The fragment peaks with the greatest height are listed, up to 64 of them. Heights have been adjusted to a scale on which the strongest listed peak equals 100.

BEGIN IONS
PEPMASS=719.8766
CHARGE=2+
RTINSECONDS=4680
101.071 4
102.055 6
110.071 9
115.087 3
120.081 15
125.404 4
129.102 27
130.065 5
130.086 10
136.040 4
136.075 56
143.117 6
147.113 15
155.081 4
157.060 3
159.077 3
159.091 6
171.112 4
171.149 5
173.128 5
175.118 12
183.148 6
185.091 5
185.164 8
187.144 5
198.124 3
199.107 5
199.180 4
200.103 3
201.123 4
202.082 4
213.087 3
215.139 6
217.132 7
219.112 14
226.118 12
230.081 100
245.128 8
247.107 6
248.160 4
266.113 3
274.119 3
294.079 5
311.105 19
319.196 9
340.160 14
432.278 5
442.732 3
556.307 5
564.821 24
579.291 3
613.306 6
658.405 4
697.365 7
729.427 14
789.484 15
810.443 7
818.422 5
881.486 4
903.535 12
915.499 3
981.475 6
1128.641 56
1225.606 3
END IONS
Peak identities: 147.113 = y1 +K; 248.160 = y2 +T; 319.196 = y3 +A; 432.278 = y4 +I; 789.484 = y7 +PFL; 903.535 = y8 +N; 1128.641 = y10 +PQ; 564.821 = y10++; 311.105 = b2 +YM[Oxidation]; 129.102 = y1-H2O; 130.086 = y1-NH3; 556.307 = y10-NH3++; 247.107 = b2-CH4SO; 340.160 = int. PQN; 697.365 = int. PQNPFL; 101.071 = Imm-Q; 120.081 = Imm-F; 136.075 = Imm-Y
Interpretation: YM[Oxidation]PQNPFLIATK - 99%
Modifications: oxidation on M2
Molecular formula: C67H103N15O18S
Calculated monoisotopic mass: 1437.7326 Da
Mass error: +4.2 ppm
Matched intensity: 47%
Species: Marchantia polymorpha
Precursor neutral mass: 1437.739 Da
Order taken from the database: Y1-M2, P3-Q4, P6-L8

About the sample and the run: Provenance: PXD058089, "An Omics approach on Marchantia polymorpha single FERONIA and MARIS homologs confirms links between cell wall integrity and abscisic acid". Derived from Marchantia polymorpha. Sample conditions: run type: fraction series; material: thallus with rhizoids; pooled conditions: Tak-1, Tak-2, Mpfer-1, Mpmri-1; extract: strong cation exchange fractionation; fraction: SCX fraction 8. Digestion: trypsin. The instrument in this experiment was Q Exactive Plus; ions were fragmented by HCD.